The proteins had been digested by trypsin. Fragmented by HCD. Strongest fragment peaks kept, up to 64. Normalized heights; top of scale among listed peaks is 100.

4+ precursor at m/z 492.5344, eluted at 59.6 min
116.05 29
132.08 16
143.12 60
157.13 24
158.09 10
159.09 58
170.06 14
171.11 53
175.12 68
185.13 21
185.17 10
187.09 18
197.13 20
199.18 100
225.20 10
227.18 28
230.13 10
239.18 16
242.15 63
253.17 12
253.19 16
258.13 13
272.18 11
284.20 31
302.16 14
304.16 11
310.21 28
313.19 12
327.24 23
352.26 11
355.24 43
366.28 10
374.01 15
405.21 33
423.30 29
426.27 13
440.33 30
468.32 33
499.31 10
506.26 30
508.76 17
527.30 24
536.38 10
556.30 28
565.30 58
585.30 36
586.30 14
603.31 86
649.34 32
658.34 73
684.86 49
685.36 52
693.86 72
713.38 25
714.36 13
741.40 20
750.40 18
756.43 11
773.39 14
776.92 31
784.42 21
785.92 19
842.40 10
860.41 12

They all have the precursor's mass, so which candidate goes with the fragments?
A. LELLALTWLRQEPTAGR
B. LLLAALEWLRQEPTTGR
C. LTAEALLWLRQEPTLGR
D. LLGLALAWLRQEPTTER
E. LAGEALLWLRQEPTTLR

D, that is, LLGLALAWLRQEPTTER.

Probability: 99%
Peak identities: 175.12 -> y1; 304.16 -> y2; 405.21 -> y3; 506.26 -> y4; 603.31 -> y5; 302.16 -> y5^2; 860.41 -> y7; 508.76 -> y8^2; 565.30 -> y9^2; 658.34 -> y10^2; 693.86 -> y11^2; 750.40 -> y12^2; 785.92 -> y13^2; 227.18 -> b2; 284.20 -> b3; 468.32 -> b5; 158.09 -> y1-17; 585.30 -> y5-18; 842.40 -> y7-18; 556.30 -> y9-18^2; 649.34 -> y10-18^2; 684.86 -> y11-18^2; 741.40 -> y12-18^2; 776.92 -> y13-18^2; 199.18 -> a2; 440.33 -> a5; 143.12 -> int(LG-28); 157.13 -> int(LA-28); 171.11 -> int(LG); 185.13 -> int(LA); 230.13 -> int(AW-28); 242.15 -> int(GLA); 258.13 -> int(AW); 355.24 -> int(LGLA); 527.30 -> int(LRQE); 159.09 -> imm(W); 685.36 -> y11-18^2 isotope